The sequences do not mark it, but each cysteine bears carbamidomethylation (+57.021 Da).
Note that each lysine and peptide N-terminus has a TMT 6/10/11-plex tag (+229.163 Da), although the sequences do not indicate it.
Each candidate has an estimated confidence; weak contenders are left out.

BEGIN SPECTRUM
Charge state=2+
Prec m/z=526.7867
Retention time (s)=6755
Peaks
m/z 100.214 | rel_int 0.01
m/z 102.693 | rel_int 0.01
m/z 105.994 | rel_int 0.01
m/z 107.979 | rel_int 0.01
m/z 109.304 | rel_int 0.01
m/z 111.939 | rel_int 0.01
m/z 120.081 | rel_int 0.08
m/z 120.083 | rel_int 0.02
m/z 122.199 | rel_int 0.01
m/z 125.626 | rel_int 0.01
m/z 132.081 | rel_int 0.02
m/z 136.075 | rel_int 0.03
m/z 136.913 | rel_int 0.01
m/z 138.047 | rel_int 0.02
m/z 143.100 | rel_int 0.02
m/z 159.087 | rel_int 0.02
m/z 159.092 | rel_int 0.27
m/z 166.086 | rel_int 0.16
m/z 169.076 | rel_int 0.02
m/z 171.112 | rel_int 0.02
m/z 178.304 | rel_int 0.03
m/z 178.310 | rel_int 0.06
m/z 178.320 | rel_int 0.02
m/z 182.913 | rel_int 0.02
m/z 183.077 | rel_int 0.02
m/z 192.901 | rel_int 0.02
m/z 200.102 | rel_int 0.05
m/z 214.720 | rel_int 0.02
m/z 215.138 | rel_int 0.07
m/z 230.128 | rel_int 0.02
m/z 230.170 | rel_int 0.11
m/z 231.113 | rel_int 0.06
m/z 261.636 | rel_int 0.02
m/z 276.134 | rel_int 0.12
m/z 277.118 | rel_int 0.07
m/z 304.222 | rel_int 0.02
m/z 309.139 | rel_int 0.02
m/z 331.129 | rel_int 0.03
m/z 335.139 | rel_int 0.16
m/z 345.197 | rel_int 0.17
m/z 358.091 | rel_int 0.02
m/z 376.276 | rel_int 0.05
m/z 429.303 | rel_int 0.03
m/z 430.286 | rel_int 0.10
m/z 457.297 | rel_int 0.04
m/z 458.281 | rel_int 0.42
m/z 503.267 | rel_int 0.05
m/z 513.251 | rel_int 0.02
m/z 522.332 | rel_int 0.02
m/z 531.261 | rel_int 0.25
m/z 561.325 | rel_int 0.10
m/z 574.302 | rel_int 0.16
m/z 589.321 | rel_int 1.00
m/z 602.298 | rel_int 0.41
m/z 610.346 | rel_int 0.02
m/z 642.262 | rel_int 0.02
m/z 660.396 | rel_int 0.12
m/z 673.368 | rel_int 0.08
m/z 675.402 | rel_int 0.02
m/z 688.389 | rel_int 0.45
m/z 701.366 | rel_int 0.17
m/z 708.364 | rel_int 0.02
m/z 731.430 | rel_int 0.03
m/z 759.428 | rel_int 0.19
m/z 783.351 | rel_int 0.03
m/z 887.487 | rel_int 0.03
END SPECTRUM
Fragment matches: imm(F) = 120.081; y1 = 166.086; int. VA = 171.112; int. AQ = 200.102; cleaved tag = 230.170; y2-H2O = 276.134; y2-NH3 = 277.118; b1 = 345.197; a2 = 430.286; b2 = 458.281; a3 = 561.325; b3 = 589.321; a4 = 660.396; b4 = 688.389; a5 = 731.430; b5 = 759.428; b6 = 887.487
Interpretation: DLMVAQF
Conf.: very high, 98%
PTMs: only the fixed ones
Calculated monoisotopic mass: 1051.5575 Da
Mass error: +1.3 ppm
Matched intensity: 56%
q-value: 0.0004
Protein: Acylamino-acid-releasing enzyme (Apeh, Q8R146)
Residues: 418-424
Specificity: one end was not made by the enzyme
Residues the ladder does not order: none

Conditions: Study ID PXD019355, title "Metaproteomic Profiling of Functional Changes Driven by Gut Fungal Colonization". The sample was sourced from Mus musculus. The sample: material: jejunal tissue. enzyme=trypsin. Fragmentation by HCD; spectra measured on Orbitrap Fusion Lumos.